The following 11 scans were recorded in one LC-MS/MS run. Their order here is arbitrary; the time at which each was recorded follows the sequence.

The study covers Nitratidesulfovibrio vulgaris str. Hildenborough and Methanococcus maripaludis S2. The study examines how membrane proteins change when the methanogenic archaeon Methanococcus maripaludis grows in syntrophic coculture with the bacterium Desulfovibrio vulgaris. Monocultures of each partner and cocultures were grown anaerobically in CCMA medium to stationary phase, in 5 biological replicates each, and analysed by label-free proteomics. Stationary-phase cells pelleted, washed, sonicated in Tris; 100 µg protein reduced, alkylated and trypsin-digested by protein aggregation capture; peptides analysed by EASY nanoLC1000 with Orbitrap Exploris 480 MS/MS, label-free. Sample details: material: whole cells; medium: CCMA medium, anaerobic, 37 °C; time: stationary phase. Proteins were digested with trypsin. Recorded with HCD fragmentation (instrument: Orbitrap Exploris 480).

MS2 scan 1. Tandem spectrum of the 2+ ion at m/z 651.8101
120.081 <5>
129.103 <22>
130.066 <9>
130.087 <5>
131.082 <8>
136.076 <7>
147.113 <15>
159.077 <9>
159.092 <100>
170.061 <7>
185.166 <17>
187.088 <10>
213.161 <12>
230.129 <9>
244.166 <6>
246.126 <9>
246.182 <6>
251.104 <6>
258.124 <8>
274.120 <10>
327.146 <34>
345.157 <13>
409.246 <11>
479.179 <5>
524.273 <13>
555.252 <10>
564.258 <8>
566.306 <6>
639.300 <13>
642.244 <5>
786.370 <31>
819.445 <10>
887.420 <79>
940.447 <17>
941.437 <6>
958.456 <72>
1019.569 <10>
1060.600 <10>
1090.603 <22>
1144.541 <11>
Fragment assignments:
y1 +K: 147.113
y2 +V: 246.182
y3 +Y: 409.246
y4 +D: 524.273
y5 +D: 639.300
y6 +F: 786.370
y7 +T: 887.420
y8 +A: 958.456
y9 +W: 1144.541
b2 +AS: 159.077
b3 +W: 345.157
y1-H2O: 129.103
y1-NH3: 130.087
y8-H2O: 940.447
y8-NH3: 941.437
y9-NH3 2+: 564.258
b3-H2O: 327.146
a2: 131.082
internal WA-CO: 230.129
internal SW-CO: 246.126
internal WA: 258.124
internal SW: 274.120
internal TFDD: 479.179
Imm-F: 120.081
Imm-Y: 136.076
Imm-W: 159.092
Interpretation: ASWATFDDYVK
ID confidence: high, 99%
Recorded at 32.6 min

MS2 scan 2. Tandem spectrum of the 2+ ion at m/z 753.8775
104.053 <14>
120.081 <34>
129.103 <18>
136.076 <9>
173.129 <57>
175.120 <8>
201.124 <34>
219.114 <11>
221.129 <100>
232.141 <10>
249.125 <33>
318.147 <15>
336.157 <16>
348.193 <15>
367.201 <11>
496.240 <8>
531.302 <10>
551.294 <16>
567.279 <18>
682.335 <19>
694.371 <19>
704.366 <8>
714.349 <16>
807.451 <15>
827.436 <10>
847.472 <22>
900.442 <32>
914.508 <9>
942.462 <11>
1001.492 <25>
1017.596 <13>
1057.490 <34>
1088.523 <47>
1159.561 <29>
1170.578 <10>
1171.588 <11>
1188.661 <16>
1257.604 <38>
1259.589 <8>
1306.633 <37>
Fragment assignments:
y1 +R: 175.120
y2 +G: 232.141
y5 +FAT: 551.294
y6 +M: 682.335
y8 +FA: 900.442
y9 +T: 1001.492
y10 +S: 1088.523
y11 +A: 1159.561
y12 +F: 1306.633
b2 +TV: 201.124
b3 +F: 348.193
b12-H2O: 1257.604
a2: 173.129
internal FA: 219.114
Imm-M: 104.053
Imm-F: 120.081
Interpretation: TVFASTFAMFATGR
ID confidence: high, 99%
Likely interfering peptide: TFSIDDLFAEGYK, 2+, precursor 753.36. Ions: b2 249.125, b3 336.157, y3 367.201, y4 496.240, y5 567.279, y6 714.349, y7 827.436, y8 942.462, y9 1057.490, y10 1170.578
Recorded at 43.0 min

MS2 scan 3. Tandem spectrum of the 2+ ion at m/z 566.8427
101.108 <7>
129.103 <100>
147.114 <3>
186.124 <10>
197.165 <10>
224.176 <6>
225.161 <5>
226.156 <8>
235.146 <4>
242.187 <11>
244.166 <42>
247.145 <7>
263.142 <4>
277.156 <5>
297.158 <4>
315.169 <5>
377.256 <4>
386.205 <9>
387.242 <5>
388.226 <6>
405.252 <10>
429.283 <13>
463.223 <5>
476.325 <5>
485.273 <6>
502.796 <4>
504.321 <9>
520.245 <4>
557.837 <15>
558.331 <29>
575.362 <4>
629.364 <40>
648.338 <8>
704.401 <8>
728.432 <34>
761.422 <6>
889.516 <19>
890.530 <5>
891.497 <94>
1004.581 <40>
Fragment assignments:
y1 +K: 147.114
y2 +P: 244.166
y4 +GK: 429.283
y5 +E: 558.331
y6 +A: 629.364
y7 +V: 728.432
y8 +Y: 891.497
y9 +L: 1004.581
y9 2+: 502.796
b2 +KL: 242.187
b3 +Y: 405.252
b4 +V: 504.321
b5 +A: 575.362
b6 +E: 704.401
b7 +G: 761.422
b8 +K: 889.516
y1-H2O: 129.103
y2-H2O: 226.156
b2-H2O: 224.176
b2-NH3: 225.161
b3-H2O: 387.242
b3-NH3: 388.226
b9-NH3 2+: 485.273
a1: 101.108
a3: 377.256
a4: 476.325
precursor-H2O 2+: 557.837
internal GK: 186.124
internal YV-CO: 235.146
internal YV: 263.142
internal LY: 277.156
internal EGK-H2O: 297.158
internal EGK: 315.169
internal AEGK: 386.205
internal YVAE: 463.223
Interpretation: KLYVAEGKPK
ID confidence: high, 99%
Recorded at 8.1 min

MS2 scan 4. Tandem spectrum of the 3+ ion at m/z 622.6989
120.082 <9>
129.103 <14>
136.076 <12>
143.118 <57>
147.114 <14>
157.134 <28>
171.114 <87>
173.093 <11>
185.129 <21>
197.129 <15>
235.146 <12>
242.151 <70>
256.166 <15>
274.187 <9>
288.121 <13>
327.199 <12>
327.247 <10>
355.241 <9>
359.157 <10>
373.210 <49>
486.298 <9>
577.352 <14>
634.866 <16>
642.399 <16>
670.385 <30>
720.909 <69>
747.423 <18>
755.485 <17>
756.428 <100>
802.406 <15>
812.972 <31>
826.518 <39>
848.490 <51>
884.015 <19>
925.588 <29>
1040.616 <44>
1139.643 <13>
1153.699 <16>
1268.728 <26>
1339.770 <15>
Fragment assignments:
y1 +K: 147.114
y3 +PE: 373.210
y4 +I: 486.298
y5 +R: 642.399
y6 +L: 755.485
y7 +A: 826.518
y8 +V: 925.588
y9 +D: 1040.616
y10 +L: 1153.699
y10 2+: 577.352
y11 +D: 1268.728
y11 2+: 634.866
y12 +A: 1339.770
y12 2+: 670.385
y13 2+ +T: 720.909
y14 2+ +A: 756.428
y15 2+ +L: 812.972
y16 2+ +A: 848.490
y17 2+ +A: 884.015
b2 +VA: 171.114
b3 +A: 242.151
y1-H2O: 129.103
y14-H2O 2+: 747.423
a2: 143.118
internal AL-CO: 157.134
internal AT: 173.093
internal AL: 185.129
internal AAL: 256.166
internal TAD: 288.121
internal ATAD: 359.157
Interpretation: VAALATADLDVALRIPEK
ID confidence: high, 99%
Recorded at 33.5 min

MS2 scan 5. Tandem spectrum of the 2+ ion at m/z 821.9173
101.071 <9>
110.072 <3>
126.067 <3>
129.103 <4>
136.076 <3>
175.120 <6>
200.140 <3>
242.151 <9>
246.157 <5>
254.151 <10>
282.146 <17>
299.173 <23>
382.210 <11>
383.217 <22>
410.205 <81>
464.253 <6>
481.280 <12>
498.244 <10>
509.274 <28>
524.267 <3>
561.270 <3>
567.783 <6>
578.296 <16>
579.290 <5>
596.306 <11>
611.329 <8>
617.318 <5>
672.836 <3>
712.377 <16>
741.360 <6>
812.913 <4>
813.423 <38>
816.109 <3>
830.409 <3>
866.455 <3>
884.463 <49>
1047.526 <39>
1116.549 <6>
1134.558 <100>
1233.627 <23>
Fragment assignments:
y1 +R: 175.120
y2 +A: 246.157
y3 +H: 383.217
y4 +D: 498.244
y5 +L: 611.329
y6 +T: 712.377
y7 +T: 813.423
y8 +A: 884.463
y9 +Y: 1047.526
y9 2+: 524.267
y10 +S: 1134.558
y10 2+: 567.783
y11 +V: 1233.627
y11 2+: 617.318
b3 +(pyro)-QGL: 282.146
b4 +Q: 410.205
b5 +V: 509.274
b6 +S: 596.306
b8 +YA: 830.409
y8-H2O: 866.455
y10-H2O: 1116.549
y12-NH3 2+: 672.836
b6-H2O: 578.296
b7-H2O: 741.360
a3: 254.151
a4: 382.210
a5: 481.280
precursor-H2O 2+: 812.913
internal LQ: 242.151
internal GLQ: 299.173
Imm-Q: 101.071
Imm-H: 110.072
Imm-Y: 136.076
Interpretation: (pyro)-QGLQVSYATTLDHAR
ID confidence: high, 99%
Recorded at 28.6 min

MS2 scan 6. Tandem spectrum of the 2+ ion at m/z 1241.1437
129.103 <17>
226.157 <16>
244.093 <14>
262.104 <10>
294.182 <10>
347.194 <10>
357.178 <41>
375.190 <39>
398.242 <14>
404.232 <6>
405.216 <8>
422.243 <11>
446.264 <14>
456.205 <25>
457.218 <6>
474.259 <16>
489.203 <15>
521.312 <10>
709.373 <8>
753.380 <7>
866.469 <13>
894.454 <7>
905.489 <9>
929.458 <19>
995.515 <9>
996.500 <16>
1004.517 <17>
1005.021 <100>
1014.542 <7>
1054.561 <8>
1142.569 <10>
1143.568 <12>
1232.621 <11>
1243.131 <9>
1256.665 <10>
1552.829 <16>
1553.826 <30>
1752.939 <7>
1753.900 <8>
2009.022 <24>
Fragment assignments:
y2 +FK: 294.182
y3 +Q: 422.243
y4 +V: 521.312
y6 +GM: 709.373
y8 +NA: 894.454
y9 +T: 995.515
y10 +F: 1142.569
y14: 1552.829
y18 2+: 1004.517
b3 +SSS: 262.104
b4 +L: 375.190
b5 +V: 474.259
b9: 929.458
y1-H2O: 129.103
y3-H2O: 404.232
y3-NH3: 405.216
b3-H2O: 244.093
b4-H2O: 357.178
a4: 347.194
a5: 446.264
precursor-NH3 2+: 1232.621
y10 13C: 1143.568
Interpretation: SSSLVPKDDPSLLFTNAGMVQFK
ID confidence: high, 99%
Recorded at 37.4 min

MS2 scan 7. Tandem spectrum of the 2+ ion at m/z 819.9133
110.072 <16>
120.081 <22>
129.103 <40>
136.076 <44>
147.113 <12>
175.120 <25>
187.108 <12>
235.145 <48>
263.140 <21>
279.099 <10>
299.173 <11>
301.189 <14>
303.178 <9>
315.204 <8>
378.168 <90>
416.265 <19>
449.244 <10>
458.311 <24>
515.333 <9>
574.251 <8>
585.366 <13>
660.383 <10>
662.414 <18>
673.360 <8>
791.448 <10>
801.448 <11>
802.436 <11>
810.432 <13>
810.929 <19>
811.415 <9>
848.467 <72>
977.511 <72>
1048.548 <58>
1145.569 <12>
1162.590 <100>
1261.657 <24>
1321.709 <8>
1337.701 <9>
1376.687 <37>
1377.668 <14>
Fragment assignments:
y1 +R: 175.120
y2 +Q: 303.178
y3 +L: 416.265
y4 +V: 515.333
y6 +EF: 791.448
y7 +G: 848.467
y8 +E: 977.511
y9 +A: 1048.548
y10 +N: 1162.590
y11 +V: 1261.657
y12 +D: 1376.687
b2 +VY: 263.140
b3 +D: 378.168
y10-NH3: 1145.569
b5-NH3: 574.251
a2: 235.145
internal YD: 279.099
Imm-F: 120.081
Imm-Y: 136.076
Interpretation: VYDVNAEGEFVLQR
ID confidence: high, 99%
Recorded at 30.7 min

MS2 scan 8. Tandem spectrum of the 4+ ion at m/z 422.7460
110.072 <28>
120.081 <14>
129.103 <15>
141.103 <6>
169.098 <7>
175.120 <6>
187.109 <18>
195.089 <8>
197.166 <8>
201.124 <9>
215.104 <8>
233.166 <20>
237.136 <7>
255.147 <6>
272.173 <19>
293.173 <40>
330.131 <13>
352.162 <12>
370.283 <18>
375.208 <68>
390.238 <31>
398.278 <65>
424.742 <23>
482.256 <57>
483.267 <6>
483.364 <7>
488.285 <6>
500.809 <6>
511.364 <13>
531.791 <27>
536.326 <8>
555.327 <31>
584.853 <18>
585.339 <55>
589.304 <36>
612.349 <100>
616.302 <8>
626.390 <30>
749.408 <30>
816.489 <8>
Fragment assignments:
y1 +R: 175.120
y2 +P: 272.173
y5 +PSV: 555.327
y6 +G: 612.349
y7 +H: 749.408
y7 2+: 375.208
y8 2+ +V: 424.742
y9 2+ +D: 482.256
y10 2+ +V: 531.791
y11 2+ +D: 589.304
b4: 398.278
b5 +L: 511.364
b6 +D: 626.390
y2-NH3: 255.147
a4: 370.283
a5: 483.364
internal SV-H2O: 169.098
internal SV: 187.109
internal HG: 195.089
internal DV: 215.104
internal VH: 237.136
internal DVD: 330.131
internal DVH: 352.162
Imm-H: 110.072
Interpretation: KVGLLDVDVHGPSVPR
ID confidence: high, 99%
Recorded at 24.7 min

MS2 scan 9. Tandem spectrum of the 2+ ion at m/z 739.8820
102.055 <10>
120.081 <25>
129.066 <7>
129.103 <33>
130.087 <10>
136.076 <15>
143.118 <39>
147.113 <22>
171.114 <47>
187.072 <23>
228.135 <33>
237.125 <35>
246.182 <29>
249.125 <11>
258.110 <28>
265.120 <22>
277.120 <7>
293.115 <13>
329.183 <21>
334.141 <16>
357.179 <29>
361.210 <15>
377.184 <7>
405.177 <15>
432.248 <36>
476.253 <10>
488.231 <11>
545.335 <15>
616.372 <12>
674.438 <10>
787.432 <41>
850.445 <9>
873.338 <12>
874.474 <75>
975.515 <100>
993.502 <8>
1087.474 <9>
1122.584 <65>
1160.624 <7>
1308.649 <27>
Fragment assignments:
y1 +K: 147.113
y2 +V: 246.182
y3 +D: 361.210
y4 +A: 432.248
y5 +I: 545.335
y6 +A: 616.372
y8 +GN: 787.432
y9 +S: 874.474
y10 +T: 975.515
y11 +F: 1122.584
y13 +GE: 1308.649
b2 +VA: 171.114
b3 +G: 228.135
b4 +E: 357.179
y1-H2O: 129.103
y1-NH3: 130.087
a2: 143.118
a4: 329.183
internal AG: 129.066
internal GE: 187.072
internal FT: 249.125
internal AGE: 258.110
internal EF: 277.120
internal GEF: 334.141
internal AGEF: 405.177
Imm-E: 102.055
Imm-F: 120.081
Interpretation: VAGEFTSGNAIADVK
ID confidence: high, 99%
Recorded at 23.7 min

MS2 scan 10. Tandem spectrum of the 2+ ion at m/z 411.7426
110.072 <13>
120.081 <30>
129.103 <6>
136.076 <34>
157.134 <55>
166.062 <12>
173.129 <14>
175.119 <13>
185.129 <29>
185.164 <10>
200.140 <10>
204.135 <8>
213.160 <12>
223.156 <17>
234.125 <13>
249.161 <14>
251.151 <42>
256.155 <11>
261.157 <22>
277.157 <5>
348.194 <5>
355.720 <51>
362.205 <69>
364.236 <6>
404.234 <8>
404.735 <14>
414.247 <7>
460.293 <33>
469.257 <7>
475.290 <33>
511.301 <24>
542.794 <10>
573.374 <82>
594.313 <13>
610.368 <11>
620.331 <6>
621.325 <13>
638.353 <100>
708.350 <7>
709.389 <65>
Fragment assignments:
y2 +GK: 204.135
y3 +G: 261.157
y4 +T: 362.205
y5 +I: 475.290
y6 +Y: 638.353
y7 +A: 709.389
b2 +LA: 185.129
b3 +Y: 348.194
y1-H2O: 129.103
y6-NH3: 621.325
a2: 157.134
internal YI-CO: 249.161
internal YI: 277.157
Imm-Y: 136.076
Interpretation: LAYITGGK
ID confidence: high, 99%
Recorded at 16.2 min

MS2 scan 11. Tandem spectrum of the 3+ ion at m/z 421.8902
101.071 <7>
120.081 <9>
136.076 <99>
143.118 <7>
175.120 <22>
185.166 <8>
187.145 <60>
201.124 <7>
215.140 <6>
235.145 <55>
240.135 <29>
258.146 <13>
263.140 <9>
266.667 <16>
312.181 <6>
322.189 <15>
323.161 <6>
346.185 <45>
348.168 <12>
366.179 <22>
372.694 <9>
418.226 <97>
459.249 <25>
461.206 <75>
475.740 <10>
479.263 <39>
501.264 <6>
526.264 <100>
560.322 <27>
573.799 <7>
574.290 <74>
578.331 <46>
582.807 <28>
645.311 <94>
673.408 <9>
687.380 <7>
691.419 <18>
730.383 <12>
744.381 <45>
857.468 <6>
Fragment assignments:
y1 +R: 175.120
y2 +H: 312.181
y3 +F: 459.249
y5 +AD: 645.311
y5 2+: 323.161
y6 +V: 744.381
y6 2+: 372.694
y7 +L: 857.468
y9 2+ +GS: 501.264
b2 +YV: 263.140
a2: 235.145
internal GSL-H2O: 240.135
internal GSL: 258.146
Imm-F: 120.081
Imm-Y: 136.076
Interpretation: YVGSLVADFHR
ID confidence: high, 99%
Likely interfering peptide: EVHLVILDNGR, 3+, precursor 422.24. Ions: y3 346.185, b3 366.179, b4 479.263, b5 578.331, y6 687.380, b6 691.419
Recorded at 25.8 min